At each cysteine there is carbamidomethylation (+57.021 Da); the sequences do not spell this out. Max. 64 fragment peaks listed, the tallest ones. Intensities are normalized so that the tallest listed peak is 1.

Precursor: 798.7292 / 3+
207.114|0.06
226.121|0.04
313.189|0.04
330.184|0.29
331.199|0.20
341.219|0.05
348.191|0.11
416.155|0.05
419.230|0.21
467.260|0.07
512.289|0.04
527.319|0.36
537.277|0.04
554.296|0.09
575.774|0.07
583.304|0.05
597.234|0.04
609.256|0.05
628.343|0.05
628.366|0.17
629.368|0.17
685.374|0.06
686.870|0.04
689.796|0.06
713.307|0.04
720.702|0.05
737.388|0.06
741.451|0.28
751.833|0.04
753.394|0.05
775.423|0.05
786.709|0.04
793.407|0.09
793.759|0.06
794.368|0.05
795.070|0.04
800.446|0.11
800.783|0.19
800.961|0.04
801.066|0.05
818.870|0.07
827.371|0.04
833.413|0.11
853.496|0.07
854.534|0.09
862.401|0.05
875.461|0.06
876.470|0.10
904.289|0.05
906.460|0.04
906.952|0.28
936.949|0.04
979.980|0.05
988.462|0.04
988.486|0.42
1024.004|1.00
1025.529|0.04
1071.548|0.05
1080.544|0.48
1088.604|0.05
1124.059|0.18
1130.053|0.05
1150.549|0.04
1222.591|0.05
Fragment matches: 207.114 is a2, 313.189 is y3-H2O, 330.184 is b3-H2O, 331.199 is y3, 348.191 is b3, 419.230 is b4, 527.319 is y5, 628.366 is y6, 720.702 is y19+++, 741.451 is y7, 753.394 is y14++, 827.371 is b14++, 833.413 is y15++, 854.534 is y8, 906.952 is y16++, 988.486 is y17++, 1024.004 is y18++, 1071.548 is y19-H2O++, 1080.544 is y19++, 1124.059 is y20++
Match: FSIAYFCHPNDSTLLTPVPSK, confident, 99%
Formula: C110H164N26O32S; Theoretical neutral mass: 2393.1726 Da; Cleavages seen: 12 of 20; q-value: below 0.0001; Observed mass: 2393.166 Da; Stretches of unproven order: H8-T13, P17-V18, P19-K21

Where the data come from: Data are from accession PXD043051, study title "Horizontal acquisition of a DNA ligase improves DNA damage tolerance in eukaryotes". Origin (species): Adineta vaga. Recorded for this sample: material: whole animal soluble protein extract. Enzymatic digestion was performed using trypsin. Recorded on timsTOF Pro.